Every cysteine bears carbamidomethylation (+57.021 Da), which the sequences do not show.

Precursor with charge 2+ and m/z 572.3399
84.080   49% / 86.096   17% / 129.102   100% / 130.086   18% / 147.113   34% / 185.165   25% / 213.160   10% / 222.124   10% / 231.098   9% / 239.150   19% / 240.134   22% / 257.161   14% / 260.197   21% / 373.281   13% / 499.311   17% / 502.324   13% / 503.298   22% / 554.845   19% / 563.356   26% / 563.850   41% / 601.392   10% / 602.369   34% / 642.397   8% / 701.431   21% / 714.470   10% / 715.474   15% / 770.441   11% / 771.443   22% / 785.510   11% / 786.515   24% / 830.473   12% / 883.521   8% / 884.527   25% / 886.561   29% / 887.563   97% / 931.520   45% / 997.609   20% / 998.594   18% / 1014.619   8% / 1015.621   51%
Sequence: LVTEVVGGTIR
Probability correct: 99%
Modified residues: none
Molecular formula: C50H90N14O16
Monoisotopic mass: 1142.6659 Da
Explained intensity: 15%
Bond coverage: 4 of 10
From protein: 16S rRNA (cytosine(967)-C(5))-methyltransferase (KIW84_020182, A0A9D4Y5N2)
Species: Pisum sativum
Interpreted peaks: y5 (503.298), y7 +VV (701.431), y8 +E (830.473), y9 +T (931.520), b2 +LV (213.160), a2 (185.165), imm(L/I) (86.096)

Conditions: The sample was taken from Lathyrus oleraceus. The study asks how lipids move from the chloroplast envelope to the thylakoid membrane, testing for direct membrane contacts. Pea chloroplast membranes were split into inner envelope and thylakoid fractions and then separated on continuous sucrose gradients. Serial gradient fractions were profiled by proteomics to find proteins enriched in an intermediate-density membrane population. Conditions of this sample: material: chloroplast membrane fraction; extract: sucrose gradient membrane fraction, in-gel tryptic digest. enzyme=trypsin. Data were collected on Orbitrap Eclipse.